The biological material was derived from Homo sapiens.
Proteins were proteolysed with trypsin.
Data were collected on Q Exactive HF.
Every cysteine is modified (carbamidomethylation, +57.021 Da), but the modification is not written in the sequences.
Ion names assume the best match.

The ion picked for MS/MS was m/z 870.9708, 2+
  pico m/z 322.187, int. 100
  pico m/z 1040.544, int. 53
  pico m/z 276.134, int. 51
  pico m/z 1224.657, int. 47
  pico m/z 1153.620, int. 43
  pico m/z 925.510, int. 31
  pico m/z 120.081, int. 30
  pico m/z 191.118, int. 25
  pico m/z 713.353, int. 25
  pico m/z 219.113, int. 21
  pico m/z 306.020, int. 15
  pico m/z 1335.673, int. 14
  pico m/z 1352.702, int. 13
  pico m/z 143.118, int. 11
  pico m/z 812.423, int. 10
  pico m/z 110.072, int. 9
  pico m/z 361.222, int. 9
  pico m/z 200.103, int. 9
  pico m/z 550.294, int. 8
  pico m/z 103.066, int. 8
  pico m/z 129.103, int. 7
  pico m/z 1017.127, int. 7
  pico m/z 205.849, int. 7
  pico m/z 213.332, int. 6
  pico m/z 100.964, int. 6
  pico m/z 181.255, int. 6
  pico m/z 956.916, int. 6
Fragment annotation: [(322.187, "y2"), (1040.544, "y8"), (276.134, "b3"), (1224.657, "y10"), (1153.620, "y9"), (925.510, "y7"), (120.081, "immonium F"), (191.118, "a2"), (713.353, "y5"), (219.113, "b2"), (1335.673, "y11-NH3"), (1352.702, "y11"), (812.423, "y6"), (200.103, "QA internal"), (550.294, "y4")]
Peptide matches:
1) AFGLQAIDLVYIDFR: secure
Precursor error: +1.4 ppm; Intensity explained: 83%; Backbone bonds with an ion: 11 of 14; Source protein: Citramalyl-CoA lyase, mitochondrial (CLYBL, Q8N0X4); Residues: 235-249; Species: Homo sapiens; Observed mass: 1739.927 Da; Order not shown by the fragments: A1-F2, I12-D13, F14-R15